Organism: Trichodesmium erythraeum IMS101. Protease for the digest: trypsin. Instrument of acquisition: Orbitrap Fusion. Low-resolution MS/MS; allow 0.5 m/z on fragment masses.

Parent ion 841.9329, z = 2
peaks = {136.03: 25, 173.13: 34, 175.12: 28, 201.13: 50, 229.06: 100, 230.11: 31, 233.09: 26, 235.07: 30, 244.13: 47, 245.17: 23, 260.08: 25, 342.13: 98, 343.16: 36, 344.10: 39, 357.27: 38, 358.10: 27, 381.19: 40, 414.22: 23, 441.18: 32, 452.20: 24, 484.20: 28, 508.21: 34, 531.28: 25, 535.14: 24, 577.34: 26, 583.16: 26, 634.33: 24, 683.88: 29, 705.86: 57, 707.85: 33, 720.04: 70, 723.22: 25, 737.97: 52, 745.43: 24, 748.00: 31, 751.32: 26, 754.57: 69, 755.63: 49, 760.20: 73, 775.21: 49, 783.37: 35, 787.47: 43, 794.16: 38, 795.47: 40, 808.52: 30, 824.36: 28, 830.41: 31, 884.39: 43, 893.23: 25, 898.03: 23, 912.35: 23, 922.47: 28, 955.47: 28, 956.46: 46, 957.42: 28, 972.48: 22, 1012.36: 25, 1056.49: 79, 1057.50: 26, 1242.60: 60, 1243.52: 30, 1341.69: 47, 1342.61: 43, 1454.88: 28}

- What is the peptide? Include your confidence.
  PMIVWTATLSSDHPK
Estimated confidence: high

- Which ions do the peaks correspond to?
  244.13 is y2, 381.19 is y3, 583.16 is y5, 783.37 is y7, 884.39 is y8, 955.47 is y9, 1056.49 is y10, 1242.60 is y11, 1341.69 is y12, 1454.88 is y13, 229.06 is b2, 342.13 is b3, 441.18 is b4, 201.13 is a2, 1057.50 is y10 iso1, 1243.52 is y11 iso1, 1342.61 is y12 iso1

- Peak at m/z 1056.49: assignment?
  m/z 1056.49, ion y10, the last 10 residues (TATLSSDHPK), charge 1+.

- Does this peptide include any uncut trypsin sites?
  No.

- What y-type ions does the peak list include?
  y2, y3, y5, y7, y8, y9, y10, y11, y12 and y13.

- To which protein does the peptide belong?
  Uncharacterized protein (Tery_2900, Q110K6), residues 88 to 102.